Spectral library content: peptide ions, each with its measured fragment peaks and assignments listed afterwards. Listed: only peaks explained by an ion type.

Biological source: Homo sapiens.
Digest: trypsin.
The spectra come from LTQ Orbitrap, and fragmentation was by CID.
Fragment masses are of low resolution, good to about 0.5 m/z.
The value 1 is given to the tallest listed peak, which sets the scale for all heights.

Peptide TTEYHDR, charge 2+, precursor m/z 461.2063
157.16   0.055 y1-18
175.09   0.218 y1 or a2
185.08   0.080 b2-18
202.93   0.121 b2
290.34   0.072 y2
314.26   0.100 b3-18
332.03   0.071 b3
351.41   0.425 y5-18^2
360.41   0.221 y5^2
410.88   0.193 y6^2
427.32   0.253 y3
452.30   1.000 p-18^2
590.44   0.410 y4
591.25   0.033 y4 13C
701.46   0.061 y5-18
702.54   0.012 y5-18 13C
719.38   0.651 y5
720.39   0.169 y5 13C
747.34   0.096 b6
Chance of being right: 0.99